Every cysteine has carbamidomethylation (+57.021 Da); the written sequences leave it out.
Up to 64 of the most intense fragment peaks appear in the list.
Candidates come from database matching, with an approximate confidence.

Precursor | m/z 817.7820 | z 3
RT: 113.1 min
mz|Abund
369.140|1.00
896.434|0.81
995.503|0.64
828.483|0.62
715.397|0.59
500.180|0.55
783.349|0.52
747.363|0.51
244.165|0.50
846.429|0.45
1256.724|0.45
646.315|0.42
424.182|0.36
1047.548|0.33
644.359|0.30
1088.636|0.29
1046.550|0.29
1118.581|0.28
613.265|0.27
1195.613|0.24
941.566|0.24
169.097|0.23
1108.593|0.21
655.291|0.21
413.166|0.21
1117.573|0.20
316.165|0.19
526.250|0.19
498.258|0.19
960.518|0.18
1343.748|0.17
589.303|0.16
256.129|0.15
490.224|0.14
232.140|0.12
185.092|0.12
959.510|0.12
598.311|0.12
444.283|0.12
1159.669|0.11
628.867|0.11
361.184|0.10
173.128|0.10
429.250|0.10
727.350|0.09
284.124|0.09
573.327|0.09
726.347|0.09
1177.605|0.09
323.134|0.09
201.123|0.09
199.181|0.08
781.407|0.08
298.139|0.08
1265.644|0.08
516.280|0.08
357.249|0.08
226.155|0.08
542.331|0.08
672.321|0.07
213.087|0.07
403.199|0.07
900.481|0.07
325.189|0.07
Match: DPAELEQIVLSPAFILAAESLPK [99%]
Mods: none; Molecular formula: C113H183N25O35; Error: -2.7 ppm; Intensity explained: 57%; From protein: Collagen alpha-3(VI) chain (COL6A3, P12111); Residues: 979-1001; Order not fixed by the main ion series: D1-P2, P22-K23
Ion assignments:
169.097,PA internal
173.128,LS-CO internal
185.092,a2
201.123,LS internal
213.087,b2
226.155,y2-H2O
244.165,y2
256.129,a3
284.124,b3
298.139,PAE internal
316.165,PAF internal
357.249,y3
403.199,SPAF internal
413.166,b4
429.250,PAFI internal
444.283,y4
498.258,a5
526.250,b5
542.331,PAFIL internal
573.327,y5
628.867,y12²⁺
644.359,y6
655.291,b6
715.397,y7
783.349,b7
828.483,y8
896.434,b8
941.566,y9
995.503,b9
1088.636,y10
1108.593,b10
1159.669,y11
1177.605,b11-H2O
1195.613,b11
1256.724,y12
1343.748,y13

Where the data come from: Sample species: Homo sapiens. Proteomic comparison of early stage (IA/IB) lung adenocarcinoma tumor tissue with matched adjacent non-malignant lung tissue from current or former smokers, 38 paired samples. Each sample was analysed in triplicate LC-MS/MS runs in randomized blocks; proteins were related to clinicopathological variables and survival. The sample: material: lung tissue; clinical group: lung adenocarcinoma tumor; method: nanoLC-MS/MS, Q Exactive Plus, data-dependent, label-free. Fragmentation mode: HCD.